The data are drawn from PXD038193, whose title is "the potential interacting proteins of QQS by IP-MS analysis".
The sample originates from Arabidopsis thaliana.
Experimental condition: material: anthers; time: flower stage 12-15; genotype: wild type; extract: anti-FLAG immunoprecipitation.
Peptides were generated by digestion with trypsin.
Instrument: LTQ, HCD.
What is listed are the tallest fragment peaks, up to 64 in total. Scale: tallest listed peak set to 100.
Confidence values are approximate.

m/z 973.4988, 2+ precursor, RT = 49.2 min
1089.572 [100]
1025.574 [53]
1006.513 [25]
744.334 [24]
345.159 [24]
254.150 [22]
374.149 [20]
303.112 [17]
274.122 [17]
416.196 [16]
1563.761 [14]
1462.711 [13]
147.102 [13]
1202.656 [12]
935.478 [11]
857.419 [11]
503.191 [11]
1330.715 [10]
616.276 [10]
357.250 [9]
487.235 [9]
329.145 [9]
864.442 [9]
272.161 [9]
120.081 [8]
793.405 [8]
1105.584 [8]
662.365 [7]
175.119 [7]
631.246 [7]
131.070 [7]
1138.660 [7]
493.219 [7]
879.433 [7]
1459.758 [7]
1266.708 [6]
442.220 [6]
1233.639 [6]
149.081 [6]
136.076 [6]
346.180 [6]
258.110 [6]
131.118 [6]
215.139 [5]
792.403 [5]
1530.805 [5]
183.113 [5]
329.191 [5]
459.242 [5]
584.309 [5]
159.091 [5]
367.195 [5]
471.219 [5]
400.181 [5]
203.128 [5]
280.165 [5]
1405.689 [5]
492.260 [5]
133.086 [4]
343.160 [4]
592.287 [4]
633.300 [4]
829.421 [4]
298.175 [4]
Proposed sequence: IC(+57.02)AAAEQIPLSSLVM(+15.99)GNR (confidence 99%)
Modified residues: carbamidomethylation on C2 and oxidation on M15 | Elemental formula: C81H140N24O27S2 | Theoretical neutral mass: 1944.9761 Da | Mass error: +3.6 ppm | Intensity explained: 61% | Source protein: (thale cress) hypothetical protein (At3g17020, A0A384KJY5) | Organism: Arabidopsis thaliana | Precursor neutral mass: 1944.983 Da | Order taken from the database: I1-C2, P9-L10, S12-L13, G16-N17
Peaks accounted for: 175.119 [y1] | 258.110 [internal-EQ] | 274.122 [b2] | 280.165 [internal-PLS-H2O] | 298.175 [internal-PLS] | 303.112 [internal-C(+57.02)AA] | 329.145 [internal-AEQ] | 343.160 [internal-AAAE] | 345.159 [b3] | 346.180 [y3] | 374.149 [internal-C(+57.02)AAA] | 400.181 [internal-AAEQ] | 416.196 [b4] | 459.242 [a5] | 487.235 [b5] | 493.219 [y4] | 592.287 [y5] | 616.276 [b6] | 744.334 [b7] | 792.403 [y7] | 829.421 [a8] | 857.419 [b8] | 879.433 [y8] | 1025.574 [y10-CH4SO] | 1089.572 [y10] | 1138.660 [y11-CH4SO] | 1202.656 [y11] | 1266.708 [y12-CH4SO] | 1330.715 [y12] | 1459.758 [y13] | 1530.805 [y14]